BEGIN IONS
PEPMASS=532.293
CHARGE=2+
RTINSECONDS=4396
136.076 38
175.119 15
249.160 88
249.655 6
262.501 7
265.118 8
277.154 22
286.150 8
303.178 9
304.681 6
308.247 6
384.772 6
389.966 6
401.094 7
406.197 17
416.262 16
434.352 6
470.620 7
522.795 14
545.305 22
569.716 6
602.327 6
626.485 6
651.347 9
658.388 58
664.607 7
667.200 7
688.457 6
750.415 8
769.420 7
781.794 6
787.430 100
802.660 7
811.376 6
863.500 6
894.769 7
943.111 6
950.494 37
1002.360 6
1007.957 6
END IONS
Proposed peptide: LYELELQR
Reliability: 99%
Also possible: none
Molecular formula: C48H78N12O15 | Monoisotopic mass: 1062.5710 Da | Share of listed intensity explained: 70% | Bond coverage: 7 of 7 | Order taken from the database: none
Annotation:
175.119: y1
303.178: y2
416.262: y3
545.305: y4
658.388: y5
787.430: y6
950.494: y7
277.154: b2
406.197: b3
286.150: y2-17
769.420: y6-18
249.160: a2
136.076: imm(Y)

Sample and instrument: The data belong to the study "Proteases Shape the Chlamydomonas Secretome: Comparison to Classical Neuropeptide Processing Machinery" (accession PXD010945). The sample comes from Chlamydomonas reinhardtii. Sample conditions: material: soluble secretome of mating gametes; extract: SDS-PAGE gel slice, tryptic digest. Proteolysis was carried out with trypsin. The instrument in this experiment was Orbitrap Fusion.